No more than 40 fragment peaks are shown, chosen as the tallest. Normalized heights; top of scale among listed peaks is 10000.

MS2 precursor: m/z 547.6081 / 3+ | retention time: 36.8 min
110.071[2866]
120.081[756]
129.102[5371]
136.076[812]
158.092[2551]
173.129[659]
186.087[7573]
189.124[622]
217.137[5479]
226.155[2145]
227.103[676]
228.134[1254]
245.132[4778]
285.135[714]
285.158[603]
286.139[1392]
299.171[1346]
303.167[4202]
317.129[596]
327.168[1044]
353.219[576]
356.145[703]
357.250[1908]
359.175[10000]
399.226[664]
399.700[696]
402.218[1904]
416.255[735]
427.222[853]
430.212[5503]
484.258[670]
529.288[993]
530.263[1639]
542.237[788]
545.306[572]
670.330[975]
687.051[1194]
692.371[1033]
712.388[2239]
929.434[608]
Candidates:
- HFQEKQMPEEPKL | 99%
Modifications: none
Calculated monoisotopic mass: 1639.8028 Da
Mass error: -0.2 ppm
Taxon: Homo sapiens
Measured neutral mass: 1639.802 Da
Residues whose order the peaks leave open: H1-F2, Q3-E4, P8-E10, P11-L13
Interpreted peaks:
  110.07 imm(H)
  120.08 imm(F)
  285.14 b2
  357.25 y3
  399.70 b6 2+
  542.24 b4
  670.33 b5
  712.39 y6
  929.43 b7

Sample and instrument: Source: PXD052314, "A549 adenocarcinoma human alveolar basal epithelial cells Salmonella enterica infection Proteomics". Organisms in this study: Escherichia coli and Homo sapiens. Digestion: none; peptides measured without protease treatment. Data were collected with HCD fragmentation on Orbitrap Exploris 480.